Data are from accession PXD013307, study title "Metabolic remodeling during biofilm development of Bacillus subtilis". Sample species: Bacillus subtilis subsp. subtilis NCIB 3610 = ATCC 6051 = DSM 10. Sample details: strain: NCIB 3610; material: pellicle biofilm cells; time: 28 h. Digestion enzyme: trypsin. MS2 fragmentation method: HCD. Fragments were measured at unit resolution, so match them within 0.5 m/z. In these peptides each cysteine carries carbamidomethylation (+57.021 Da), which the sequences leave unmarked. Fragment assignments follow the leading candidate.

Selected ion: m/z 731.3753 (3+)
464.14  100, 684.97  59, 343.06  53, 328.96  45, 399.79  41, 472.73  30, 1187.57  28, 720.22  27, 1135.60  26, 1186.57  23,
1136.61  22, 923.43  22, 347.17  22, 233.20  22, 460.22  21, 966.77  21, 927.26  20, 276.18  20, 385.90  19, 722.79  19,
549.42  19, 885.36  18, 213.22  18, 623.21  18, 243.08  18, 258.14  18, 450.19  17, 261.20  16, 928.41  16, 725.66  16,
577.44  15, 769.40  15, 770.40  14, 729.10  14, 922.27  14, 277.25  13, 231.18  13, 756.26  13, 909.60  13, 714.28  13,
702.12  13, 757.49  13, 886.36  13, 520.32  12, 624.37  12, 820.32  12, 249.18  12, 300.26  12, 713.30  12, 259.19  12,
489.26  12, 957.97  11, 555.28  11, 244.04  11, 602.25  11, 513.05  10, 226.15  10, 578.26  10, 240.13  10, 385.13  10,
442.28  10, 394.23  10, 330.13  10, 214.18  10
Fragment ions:
m/z 276.18: y(2) +EK
m/z 347.17: y(3) +A
m/z 460.22: y(4) +L
m/z 623.21: y(5) +Y
m/z 1135.60: y(11)
m/z 243.08: b(2) +QN
m/z 472.73: b(8)++
m/z 729.10: b(14)++
m/z 923.43: b(17)++ +LYL
m/z 258.14: y(2)-H2O
m/z 442.28: y(4)-H2O
m/z 577.44: b(11)-H2O++
m/z 343.06: a(3)
m/z 725.66: p-H2O+++
m/z 1136.61: y(11) isotope
Likeliest peptide: QNQHGHLEIGGVDALYLAEK
Probability: 0.99
Lower-ranked matches: none in contention
Mods: none; Intensity explained: 27%; Bond coverage: 8 of 19; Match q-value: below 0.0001; From protein: Diaminopimelate decarboxylase (lysA, P23630); Location: 9-28; Measured neutral mass: 2191.104 Da